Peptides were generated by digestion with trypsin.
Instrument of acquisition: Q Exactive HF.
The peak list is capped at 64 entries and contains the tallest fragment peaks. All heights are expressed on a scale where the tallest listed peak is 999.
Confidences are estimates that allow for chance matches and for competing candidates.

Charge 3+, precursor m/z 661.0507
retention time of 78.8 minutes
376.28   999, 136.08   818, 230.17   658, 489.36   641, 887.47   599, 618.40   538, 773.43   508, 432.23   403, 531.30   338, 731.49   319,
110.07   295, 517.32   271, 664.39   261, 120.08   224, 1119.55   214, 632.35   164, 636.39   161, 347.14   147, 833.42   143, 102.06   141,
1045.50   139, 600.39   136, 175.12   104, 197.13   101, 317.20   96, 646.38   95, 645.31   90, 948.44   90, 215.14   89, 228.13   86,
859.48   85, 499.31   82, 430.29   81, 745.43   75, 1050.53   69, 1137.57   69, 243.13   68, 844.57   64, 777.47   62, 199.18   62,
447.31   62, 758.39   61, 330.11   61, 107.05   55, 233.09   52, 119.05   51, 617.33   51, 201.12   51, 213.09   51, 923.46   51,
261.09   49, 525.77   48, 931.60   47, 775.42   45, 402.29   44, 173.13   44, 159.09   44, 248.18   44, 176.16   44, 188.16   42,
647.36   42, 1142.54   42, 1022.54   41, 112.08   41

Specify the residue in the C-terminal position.
Residue: lysine (K).

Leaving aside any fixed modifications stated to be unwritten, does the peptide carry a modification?
Reportable modification: yes; a TMT 6/10/11-plex tag on the N-terminus and a TMT 6/10/11-plex tag on K13.

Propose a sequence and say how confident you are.
1) [+229.1629]-SDVEINYSLIEIK[+229.1629] | 99%

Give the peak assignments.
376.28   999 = y1, 136.08   818 = imm(Y), 230.17   658 = tag ion, 489.36   641 = y2, 887.47   599 = b6, 618.40   538 = y3, 773.43   508 = b5, 432.23   403 = b2, 531.30   338 = b3, 731.49   319 = y4,
110.07   295 = ?, 517.32   271 = ?, 664.39   261 = ?, 120.08   224 = ?, 1119.55   214 = b8-H2O, 632.35   164 = ?, 636.39   161 = ?, 347.14   147 = ?, 833.42   143 = ?, 102.06   141 = imm(E),
1045.50   139 = ?, 600.39   136 = y3-H2O, 175.12   104 = ?, 197.13   101 = ?, 317.20   96 = b1, 646.38   95 = ?, 645.31   90 = ?, 948.44   90 = ?, 215.14   89 = int EI-CO, 228.13   86 = int IN,
859.48   85 = a6, 499.31   82 = ?, 430.29   81 = ?, 745.43   75 = a5, 1050.53   69 = b7, 1137.57   69 = b8, 243.13   68 = int EI, 844.57   64 = y5, 777.47   62 = ?, 199.18   62 = ?,
447.31   62 = ?, 758.39   61 = ?, 330.11   61 = ?, 107.05   55 = ?, 233.09   52 = ?, 119.05   51 = ?, 617.33   51 = ?, 201.12   51 = int SL, 213.09   51 = ?, 923.46   51 = ?,
261.09   49 = ?, 525.77   48 = ?, 931.60   47 = y6, 775.42   45 = ?, 402.29   44 = ?, 173.13   44 = int SL-CO, 159.09   44 = ?, 248.18   44 = ?, 176.16   44 = ?, 188.16   42 = ?,
647.36   42 = ?, 1142.54   42 = ?, 1022.54   41 = a7, 112.08   41 = ?